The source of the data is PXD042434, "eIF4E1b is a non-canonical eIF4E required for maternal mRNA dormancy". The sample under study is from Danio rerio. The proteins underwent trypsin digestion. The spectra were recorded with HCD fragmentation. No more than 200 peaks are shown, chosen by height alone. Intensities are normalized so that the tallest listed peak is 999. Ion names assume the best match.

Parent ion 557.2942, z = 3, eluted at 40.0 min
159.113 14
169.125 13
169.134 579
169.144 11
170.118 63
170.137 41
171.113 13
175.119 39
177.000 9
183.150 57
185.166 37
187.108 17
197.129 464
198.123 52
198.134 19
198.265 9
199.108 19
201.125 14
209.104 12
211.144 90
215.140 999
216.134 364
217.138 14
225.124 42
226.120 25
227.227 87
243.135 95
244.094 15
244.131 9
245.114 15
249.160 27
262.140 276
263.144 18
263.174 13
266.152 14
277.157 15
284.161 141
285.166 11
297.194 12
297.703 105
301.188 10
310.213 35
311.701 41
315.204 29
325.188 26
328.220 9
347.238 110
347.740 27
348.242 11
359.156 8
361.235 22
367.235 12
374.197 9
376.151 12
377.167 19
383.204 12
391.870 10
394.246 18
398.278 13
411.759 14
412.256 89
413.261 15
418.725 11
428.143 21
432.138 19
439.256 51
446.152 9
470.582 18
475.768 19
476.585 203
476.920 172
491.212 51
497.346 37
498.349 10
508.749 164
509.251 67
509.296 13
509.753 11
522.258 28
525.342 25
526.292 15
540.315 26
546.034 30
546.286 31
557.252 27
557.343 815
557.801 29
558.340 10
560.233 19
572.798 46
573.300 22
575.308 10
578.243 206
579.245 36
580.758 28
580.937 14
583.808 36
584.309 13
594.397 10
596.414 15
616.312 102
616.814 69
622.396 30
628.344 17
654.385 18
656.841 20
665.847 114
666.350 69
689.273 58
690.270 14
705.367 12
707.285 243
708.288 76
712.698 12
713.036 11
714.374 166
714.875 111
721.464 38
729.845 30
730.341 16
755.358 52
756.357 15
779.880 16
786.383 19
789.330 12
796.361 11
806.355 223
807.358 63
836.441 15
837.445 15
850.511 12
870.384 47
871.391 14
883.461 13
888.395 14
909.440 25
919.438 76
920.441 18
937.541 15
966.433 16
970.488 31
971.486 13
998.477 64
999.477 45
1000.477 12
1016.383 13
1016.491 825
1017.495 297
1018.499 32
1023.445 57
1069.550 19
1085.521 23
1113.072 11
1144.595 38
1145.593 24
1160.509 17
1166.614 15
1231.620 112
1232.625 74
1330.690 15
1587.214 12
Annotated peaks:
- 159.11: int VS-CO
- 169.13: int PV-CO
- 170.14: int PV-CO isotope
- 183.15: int IP-CO
- 187.11: int VS
- 197.13: int PV
- 198.12: int SK-H2O
- 198.13: int PV isotope
- 211.14: int IP
- 215.14: a2
- 216.13: int SK
- 217.14: int SK isotope
- 225.12: b2-H2O
- 243.14: b2
- 244.13: y2-H2O
- 245.11: y2-NH3
- 262.14: y2
- 263.14: y2 isotope
- 266.15: int PVS-H2O
- 284.16: int PVS
- 285.17: int PVS isotope
- 297.19: int VSK-H2O
- 310.21: int IPV
- 315.20: int VSK
- 359.16: y3-H2O
- 377.17: y3
- 412.26: int PVSK
- 413.26: int PVSK isotope
- 432.14: int SNDD
- 439.26: b4
- 446.15: int ESND
- 476.59: y13³⁺
- 476.92: y13³⁺ isotope
- 491.21: y4
- 508.75: y9²⁺
- 509.25: y9²⁺ isotope
- 509.75: y9²⁺ 2nd isotope
- 526.29: b5
- 560.23: y5-H2O
- 572.80: y10²⁺
- 573.30: y10²⁺ isotope
- 578.24: y5
- 579.25: y5 isotope
- 616.31: y11²⁺
- 616.81: y11²⁺ isotope
- 622.40: int PVSKPL
- 654.39: b6
- 656.84: y12-H2O²⁺
- 665.85: y12²⁺
- 666.35: y12²⁺ isotope
- 689.27: y6-H2O
- 705.37: y13-H2O²⁺
- 707.29: y6
- 708.29: y6 isotope
- 714.37: y13²⁺
- 714.88: y13²⁺ isotope
- 789.33: y7-NH3
- 806.36: y7
- 807.36: y7 isotope
- 919.44: y8
- 920.44: y8 isotope
- 998.48: y9-H2O
- 999.48: y9-H2O isotope
- 1000.48: y9-H2O 2nd isotope
- 1016.49: y9
- 1017.50: y9 isotope
- 1018.50: y9 2nd isotope
- 1144.60: y10
- 1145.59: y10 isotope
- 1231.62: y11
- 1232.63: y11 isotope
- 1330.69: y12
Peptide call: EIPVSKPLVESNDDK (almost certain)
Modified residues: none
Molecular formula: C72H120N18O27
Monoisotopic mass: 1668.8570 Da
Precursor mass error: +2.2 ppm
Matched intensity: 73%
Bonds covered: 12 of 14
Protein match: Metadherin a (mtdha, A0A2R8QJH1)
Location: 440-454
Measured neutral mass: 1668.861 Da
Order not fixed by the main ion series: E1-I2, D14-K15